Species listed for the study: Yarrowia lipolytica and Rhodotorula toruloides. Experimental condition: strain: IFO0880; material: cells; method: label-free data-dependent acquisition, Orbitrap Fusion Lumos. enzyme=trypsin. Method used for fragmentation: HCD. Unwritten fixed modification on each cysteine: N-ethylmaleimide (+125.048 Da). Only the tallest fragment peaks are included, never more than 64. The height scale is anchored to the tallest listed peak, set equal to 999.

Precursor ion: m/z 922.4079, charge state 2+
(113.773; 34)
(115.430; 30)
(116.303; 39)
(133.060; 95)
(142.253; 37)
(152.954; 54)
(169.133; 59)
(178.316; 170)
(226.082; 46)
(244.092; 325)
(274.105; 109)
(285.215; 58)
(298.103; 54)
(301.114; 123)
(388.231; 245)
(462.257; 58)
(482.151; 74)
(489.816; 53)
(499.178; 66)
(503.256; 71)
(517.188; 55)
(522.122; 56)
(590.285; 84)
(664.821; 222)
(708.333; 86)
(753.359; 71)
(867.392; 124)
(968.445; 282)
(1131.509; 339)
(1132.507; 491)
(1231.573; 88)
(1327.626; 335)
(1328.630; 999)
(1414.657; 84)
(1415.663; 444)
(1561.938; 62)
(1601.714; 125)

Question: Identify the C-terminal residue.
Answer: Arginine, written R.

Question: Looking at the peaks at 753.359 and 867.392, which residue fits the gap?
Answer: Gap of 114.033 observed, consistent with residue mass 114.043 for asparagine (N).

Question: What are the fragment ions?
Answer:
- 226.082: b(2)-H2O
- 244.092: b(2)
- 274.105: GES internal
- 301.114: b(3)
- 388.231: y(4)
- 499.178: b(5)-H2O
- 503.256: y(5)
- 517.188: b(5)
- 590.285: y(6)
- 753.359: y(7)
- 867.392: y(8)
- 968.445: y(9)
- 1131.509: y(10)
- 1327.626: y(12)
- 1414.657: y(13)

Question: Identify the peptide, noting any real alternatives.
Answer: DQGESPVYTNYSN[+0.9840]GGVR
How sure: high, 99%

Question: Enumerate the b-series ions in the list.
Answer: b2, b3 and b5.

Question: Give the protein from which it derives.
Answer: Proteophosphoglycan 5 (FGENESH: predicted gene_7.190, A0A0K3CDY4, Rhodotorula toruloides), residues 47 to 63.

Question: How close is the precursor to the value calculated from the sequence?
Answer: Error -0.4 ppm vs. calculated m/z 922.4083.

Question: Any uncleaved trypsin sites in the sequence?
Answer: It has none.